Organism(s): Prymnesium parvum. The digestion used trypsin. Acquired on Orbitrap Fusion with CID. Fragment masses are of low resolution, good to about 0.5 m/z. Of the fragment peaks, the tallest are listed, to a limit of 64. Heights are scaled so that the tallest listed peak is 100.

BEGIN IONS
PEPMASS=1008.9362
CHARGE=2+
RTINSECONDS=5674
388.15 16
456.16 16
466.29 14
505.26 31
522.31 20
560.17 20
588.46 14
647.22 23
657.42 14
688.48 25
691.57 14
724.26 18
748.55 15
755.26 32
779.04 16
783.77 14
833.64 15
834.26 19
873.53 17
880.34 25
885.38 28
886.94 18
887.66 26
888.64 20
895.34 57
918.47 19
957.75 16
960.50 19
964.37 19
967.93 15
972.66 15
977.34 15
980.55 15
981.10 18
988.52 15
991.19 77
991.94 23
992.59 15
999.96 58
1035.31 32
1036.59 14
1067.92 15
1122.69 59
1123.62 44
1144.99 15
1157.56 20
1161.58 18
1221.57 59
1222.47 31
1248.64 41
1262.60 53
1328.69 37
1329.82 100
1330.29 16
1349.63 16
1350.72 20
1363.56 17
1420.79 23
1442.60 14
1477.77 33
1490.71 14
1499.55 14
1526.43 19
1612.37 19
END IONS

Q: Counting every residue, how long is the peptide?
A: Number of residues: 18.

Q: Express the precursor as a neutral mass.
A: It is 2015.858 Da, since (m/z − 1.00728) × 2 gives that value.

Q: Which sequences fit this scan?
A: VSAFDFEVSDSGESYSYK, probability 0.99

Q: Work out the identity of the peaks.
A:
y4: 560.17
y5: 647.22
y15++: 880.34
b8: 895.34
b9-H2O: 964.37
parent-H2O++: 999.96
y9: 1035.31
y11: 1221.57
y11 iso1: 1222.47

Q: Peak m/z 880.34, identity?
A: The signal at m/z 880.34 corresponds to y15++, namely the last 15 residues (FDFEVSDSGESYSYK), charge 2+.

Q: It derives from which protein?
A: Uncharacterized protein (AB1Y20_011128, A0AB34IKY5), residues 84 to 101.